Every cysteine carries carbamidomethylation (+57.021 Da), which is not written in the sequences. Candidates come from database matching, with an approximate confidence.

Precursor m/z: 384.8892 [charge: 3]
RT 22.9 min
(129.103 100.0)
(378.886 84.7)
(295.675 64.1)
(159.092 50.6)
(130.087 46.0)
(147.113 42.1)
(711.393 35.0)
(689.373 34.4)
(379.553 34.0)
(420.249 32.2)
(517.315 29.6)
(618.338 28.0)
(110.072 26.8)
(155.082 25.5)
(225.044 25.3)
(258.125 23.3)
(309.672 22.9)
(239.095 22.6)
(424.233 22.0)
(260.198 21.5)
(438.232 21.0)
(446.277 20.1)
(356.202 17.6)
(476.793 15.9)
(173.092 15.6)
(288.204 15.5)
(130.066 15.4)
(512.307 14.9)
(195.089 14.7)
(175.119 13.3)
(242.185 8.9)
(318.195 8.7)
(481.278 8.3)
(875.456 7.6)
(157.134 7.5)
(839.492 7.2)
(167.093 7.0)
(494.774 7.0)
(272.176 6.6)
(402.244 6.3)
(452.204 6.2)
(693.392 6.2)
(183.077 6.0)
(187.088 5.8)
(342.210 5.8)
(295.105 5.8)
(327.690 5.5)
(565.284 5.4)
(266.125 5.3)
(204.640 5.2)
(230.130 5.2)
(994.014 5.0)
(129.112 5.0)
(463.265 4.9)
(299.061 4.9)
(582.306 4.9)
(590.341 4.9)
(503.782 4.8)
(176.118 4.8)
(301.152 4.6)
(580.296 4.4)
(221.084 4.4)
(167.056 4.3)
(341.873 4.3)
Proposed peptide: Q(deam)ALKGHAWLK [0.99]
Modified residues: deamidation on Q1; Molecular formula: C54H85N15O13; Monoisotopic mass: 1151.6451 Da; Share of listed intensity explained: 70%; Bonds covered: 9 of 9; Protein's organism: Homo sapiens; Order not fixed by the main ion series: none
Peak identities:
imm. H	110.072
y1-18	129.103
y1-17	130.087
y1	147.113
imm. W	159.092
GH-28 internal	167.093
a2	173.092
b2-18	183.077
GH internal	195.089
AW-28 internal	230.130
y2-18	242.185
AW internal	258.125
y2	260.198
GHA internal	266.125
b6-18^2	309.672
y8^3	318.195
y5^2	327.690
y9^3	341.873
y6^2	356.202
precursor-18^3	378.886
y7^2	420.249
b8-18^2	438.232
y3	446.277
GHAW internal	452.204
y8^2	476.793
b5-18	481.278
b9-18^2	494.774
b9^2	503.782
y9^2	512.307
y4	517.315
b6-18	618.338
b7-18	689.373
y6	711.393
y7	839.492
b8-18	875.456

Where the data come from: Sample source (organism): Homo sapiens. Fragmentation technique: HCD.